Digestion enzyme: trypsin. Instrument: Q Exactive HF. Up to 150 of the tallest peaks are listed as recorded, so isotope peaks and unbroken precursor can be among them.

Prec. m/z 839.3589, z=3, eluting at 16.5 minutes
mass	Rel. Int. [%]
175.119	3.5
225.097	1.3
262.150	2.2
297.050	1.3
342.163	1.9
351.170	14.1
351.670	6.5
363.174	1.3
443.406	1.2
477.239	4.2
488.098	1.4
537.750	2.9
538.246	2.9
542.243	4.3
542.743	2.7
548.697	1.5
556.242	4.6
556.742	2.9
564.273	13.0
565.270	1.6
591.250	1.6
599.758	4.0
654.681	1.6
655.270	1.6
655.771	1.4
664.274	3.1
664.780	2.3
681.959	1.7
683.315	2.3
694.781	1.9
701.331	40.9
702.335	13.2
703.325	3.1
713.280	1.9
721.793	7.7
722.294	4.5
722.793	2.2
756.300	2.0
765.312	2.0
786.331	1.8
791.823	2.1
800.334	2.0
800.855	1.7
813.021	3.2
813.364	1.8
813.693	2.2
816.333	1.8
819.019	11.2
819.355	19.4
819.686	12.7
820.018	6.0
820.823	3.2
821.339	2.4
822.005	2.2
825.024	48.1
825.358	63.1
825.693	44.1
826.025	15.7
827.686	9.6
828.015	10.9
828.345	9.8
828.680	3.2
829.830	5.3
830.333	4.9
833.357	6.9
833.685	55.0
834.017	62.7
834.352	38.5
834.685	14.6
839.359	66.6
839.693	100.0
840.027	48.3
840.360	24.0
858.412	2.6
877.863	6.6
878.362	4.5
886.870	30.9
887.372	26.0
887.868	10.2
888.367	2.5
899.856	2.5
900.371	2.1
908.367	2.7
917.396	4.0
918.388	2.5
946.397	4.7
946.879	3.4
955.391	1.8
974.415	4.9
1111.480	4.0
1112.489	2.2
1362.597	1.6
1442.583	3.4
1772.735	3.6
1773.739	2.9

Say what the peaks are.
y1 = 175.119; y2 = 262.150; y5 = 477.239; y6 = 564.273; y8 = 858.412; y10++ = 537.750; y15++ = 800.334; b6 = 701.331; b6++ = 351.170; b8 = 917.396; b9 = 974.415; b10 = 1111.480; b10++ = 556.242; b11++ = 599.758; b12++ = 664.274; b13 = 1442.583; b13++ = 721.793; b14++ = 765.312; b15++ = 829.830; b16++ = 908.367; y13-NH3++ = 694.781; y15-NH3++ = 791.823; b6-H2O = 683.315; b6-H2O++ = 342.163; b8-NH3 = 900.371; b11-NH3++ = 591.250; b12-H2O++ = 655.270; b13-NH3++ = 713.280; b14-H2O++ = 756.300; b15-H2O++ = 820.823; b16-NH3++ = 899.856; precursor-H2O+++ = 833.357; precursor-NH3+++ = 833.685; precursor+++ = 839.359; int(HS) = 225.097; b6++ isotope = 351.670; y10++ isotope = 538.246; b10++ isotope = 556.742; b12-H2O++ isotope = 655.771; b12++ isotope = 664.780; b6 isotope = 702.335; b13++ isotope = 722.294; b13++ 2nd isotope = 722.793; b15++ isotope = 830.333; precursor-NH3+++ isotope = 834.017; precursor-NH3+++ 2nd isotope = 834.352; precursor-NH3+++ 3rd isotope = 834.685; precursor+++ isotope = 839.693; precursor+++ 2nd isotope = 840.027; precursor+++ 3rd isotope = 840.360; b10 isotope = 1112.489

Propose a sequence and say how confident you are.
VSQDRDSEGHSEDSER(+0.98)HSGSASR (confidence 90%)

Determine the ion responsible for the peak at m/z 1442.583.
The identity of the m/z 1442.583 peak is b13: the first 13 residues (VSQDRDSEGHSED), charge 1+.